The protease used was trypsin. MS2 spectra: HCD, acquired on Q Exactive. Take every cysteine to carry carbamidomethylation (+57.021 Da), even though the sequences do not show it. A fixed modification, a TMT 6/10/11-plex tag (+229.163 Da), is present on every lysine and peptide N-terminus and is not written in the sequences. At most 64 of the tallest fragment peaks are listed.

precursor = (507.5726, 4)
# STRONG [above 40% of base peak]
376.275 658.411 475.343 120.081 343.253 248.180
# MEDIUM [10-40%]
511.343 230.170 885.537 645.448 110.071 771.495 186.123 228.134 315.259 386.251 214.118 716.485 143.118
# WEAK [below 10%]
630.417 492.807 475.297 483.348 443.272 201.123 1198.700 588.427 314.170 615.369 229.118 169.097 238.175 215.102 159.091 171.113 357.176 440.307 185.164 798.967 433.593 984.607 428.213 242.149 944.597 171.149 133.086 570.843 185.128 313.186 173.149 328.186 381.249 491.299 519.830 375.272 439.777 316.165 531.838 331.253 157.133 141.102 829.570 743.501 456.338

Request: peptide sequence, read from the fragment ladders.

Precursor: m/z 507.5726; charge: 4+; neutral mass: 2026.261 Da.

y ions in order from the C-terminus, measured from water plus a proton (19.018):
y1 376.275: +357.257 = K(+229.16)
y2 475.343: +99.068 = V
y3 588.427: +113.084 = L/I
y4 645.448: +57.021 = G
y5 716.485: +71.037 = A
y6 829.570: +113.085 = L/I
y7 944.597: +115.027 = D
MH+ - last y ion: 1082.67 = residues not identified by this step

b series, N-terminal residue first, counted from a proton (1.007):
b1 343.253: +342.246 = L/I with the terminal +229.16
b2 440.307: +97.054 = P
b3 511.343: +71.036 = A
b4 658.411: +147.068 = F
b5 771.495: +113.084 = L/I
b6 885.537: +114.042 = N
b7 984.607: +99.070 = V
b9 1198.700: +214.093 = maybe D + V; order not shown

Given the precursor mass, the b ion at 984.607 and the y ion at 944.597 break bonds that are 99.07 apart: V

It matches IPAFLNVVDIAGLVK, which is 2026.260 Da by calculation. The masses do not tell L from I, so that choice is not read from the ladders.

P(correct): 0.99
Ion assignments: 120.081 = immonium F | 141.102 = internal PA-CO | 143.118 = internal GL-CO | 157.133 = internal IA-CO | 169.097 = internal PA | 171.113 = internal GL | 185.128 = internal IA | 186.123 = internal NV-CO | 201.123 = internal DI-CO | 214.118 = internal NV | 215.102 = internal VD | 228.134 = internal LN | 229.118 = internal DI | 230.170 = whole tag | 238.175 = y2 2+ | 242.149 = internal IAG | 313.186 = internal NVV | 314.170 = internal VVD | 315.259 = a1 | 316.165 = internal PAF | 328.186 = internal VDI | 343.253 = b1 | 357.176 = internal DIAG | 376.275 = y1 | 428.213 = internal NVVD | 440.307 = b2 | 475.343 = y2 | 483.348 = a3 | 511.343 = b3 | 588.427 = y3 | 630.417 = a4 | 645.448 = y4 | 658.411 = b4 | 716.485 = y5 | 743.501 = a5 | 771.495 = b5 | 829.570 = y6 | 885.537 = b6 | 944.597 = y7 | 984.607 = b7 | 1198.700 = b9